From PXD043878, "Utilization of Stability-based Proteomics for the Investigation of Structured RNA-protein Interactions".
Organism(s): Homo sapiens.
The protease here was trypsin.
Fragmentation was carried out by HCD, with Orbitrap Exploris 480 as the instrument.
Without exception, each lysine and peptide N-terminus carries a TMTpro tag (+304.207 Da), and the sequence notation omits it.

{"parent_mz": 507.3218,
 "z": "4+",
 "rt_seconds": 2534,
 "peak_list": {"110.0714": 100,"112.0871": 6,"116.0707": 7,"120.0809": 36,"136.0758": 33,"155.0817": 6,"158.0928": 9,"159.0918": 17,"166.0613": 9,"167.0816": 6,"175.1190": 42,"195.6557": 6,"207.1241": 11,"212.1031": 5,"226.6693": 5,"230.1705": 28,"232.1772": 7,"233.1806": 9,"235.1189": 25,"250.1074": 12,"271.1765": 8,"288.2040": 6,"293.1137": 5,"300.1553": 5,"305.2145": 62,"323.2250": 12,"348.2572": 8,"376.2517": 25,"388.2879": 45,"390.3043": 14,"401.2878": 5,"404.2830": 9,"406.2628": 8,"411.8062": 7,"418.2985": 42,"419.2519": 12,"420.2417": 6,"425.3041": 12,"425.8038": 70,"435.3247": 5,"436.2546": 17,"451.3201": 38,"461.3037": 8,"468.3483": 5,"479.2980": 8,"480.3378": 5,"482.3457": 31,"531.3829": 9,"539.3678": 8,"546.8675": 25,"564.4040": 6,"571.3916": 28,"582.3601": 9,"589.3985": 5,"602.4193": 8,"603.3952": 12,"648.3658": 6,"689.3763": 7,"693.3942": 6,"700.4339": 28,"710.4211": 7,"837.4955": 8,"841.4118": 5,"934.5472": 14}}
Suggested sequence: LKLEPHEGLLLR [99%]
Modified residues: only the fixed ones; Monoisotopic mass: 2025.2596 Da; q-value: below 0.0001; Organism: Homo sapiens; Neutral mass: 2025.258 Da; Stretches of unproven order: G8-L9
Fragment ions: 110.07 = H immonium | 112.09 = R-NH3 immonium | 158.09 = y1-NH3 | 175.12 = y1 | 207.12 = int. PH-CO | 235.12 = int. PH | 271.18 = y2-NH3 | 288.20 = y2 | 300.16 = int. EGL | 305.21 = intact tag | 390.30 = a1 | 401.29 = y3 | 418.30 = b1 | 419.25 = y7(2+) | 425.80 = b2(2+) | 482.35 = b3(2+) | 546.87 = b4(2+) | 571.39 = y5 | 700.43 = y6 | 837.50 = y7 | 934.55 = y8